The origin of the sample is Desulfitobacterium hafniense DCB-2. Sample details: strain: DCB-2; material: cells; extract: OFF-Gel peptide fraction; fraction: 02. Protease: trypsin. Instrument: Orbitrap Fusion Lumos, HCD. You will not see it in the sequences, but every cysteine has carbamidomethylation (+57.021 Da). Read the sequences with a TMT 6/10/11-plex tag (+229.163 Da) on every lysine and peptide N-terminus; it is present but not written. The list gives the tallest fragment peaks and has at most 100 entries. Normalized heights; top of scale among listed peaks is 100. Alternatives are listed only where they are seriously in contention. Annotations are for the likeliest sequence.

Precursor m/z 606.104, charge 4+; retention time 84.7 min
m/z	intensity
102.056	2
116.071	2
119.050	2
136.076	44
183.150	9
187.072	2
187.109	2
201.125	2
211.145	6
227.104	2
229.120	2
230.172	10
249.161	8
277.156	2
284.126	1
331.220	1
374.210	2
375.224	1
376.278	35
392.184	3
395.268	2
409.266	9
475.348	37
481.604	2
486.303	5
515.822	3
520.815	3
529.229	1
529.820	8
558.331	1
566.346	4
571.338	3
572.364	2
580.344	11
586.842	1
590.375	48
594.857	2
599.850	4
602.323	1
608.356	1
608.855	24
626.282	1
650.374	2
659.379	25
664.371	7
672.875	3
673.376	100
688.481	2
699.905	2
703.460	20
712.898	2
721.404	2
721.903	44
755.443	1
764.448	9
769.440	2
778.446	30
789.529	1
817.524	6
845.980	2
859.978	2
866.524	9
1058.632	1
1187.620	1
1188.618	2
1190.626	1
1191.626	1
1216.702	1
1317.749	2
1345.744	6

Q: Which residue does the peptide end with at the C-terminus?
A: That is lysine (K).

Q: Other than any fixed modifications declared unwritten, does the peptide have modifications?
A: Nope.

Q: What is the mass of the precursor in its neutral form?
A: 2420.387 Da, which is the difference m/z − 1.00728 multiplied by 4.

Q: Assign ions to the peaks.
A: 376.278 (y1), 475.348 (y2), 590.375 (y3), 703.460 (y4), 866.524 (y5), 331.220 (b1), 688.481 (b2), 817.524 (b3), 409.266 (b3++), 486.303 (b5++), 1058.632 (b6), 529.820 (b6++), 580.344 (b7++), 1216.702 (b8), 608.855 (b8++), 1345.744 (b9), 673.376 (b9++), 721.903 (b10++), 778.446 (b11++), 859.978 (b12++), 572.364 (y3-H2O), 520.815 (b6-H2O++), 571.338 (b7-H2O++), 599.850 (b8-H2O++), 664.371 (b9-H2O++), 712.898 (b10-H2O++), 769.440 (b11-H2O++), 789.529 (a3), 1317.749 (a9), 183.150 (internal-PL-CO), 187.072 (internal-GE), 201.125 (internal-LD-CO), 211.145 (internal-PL), 227.104 (internal-EP), 229.120 (internal-LD), 249.161 (internal-LY-CO), 277.156 (internal-LY), 284.126 (internal-EPG), 374.210 (internal-PLY), 392.184 (internal-YLD), 529.229 (internal-PGSTGE), 602.323 (internal-PLYLD), 102.056 (Imm-E), 136.076 (Imm-Y), 230.172 (whole tag)

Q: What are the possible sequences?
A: TKEPGSTGEPLYLDVK
Match confidence: 0.99

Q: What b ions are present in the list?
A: b1, b2, b3, b5, b6, b7, b8, b9, b10, b11 and b12.

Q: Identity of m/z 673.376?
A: The peak at m/z 673.376 is b9++: the first 9 residues (TKEPGSTGE), charge 2+.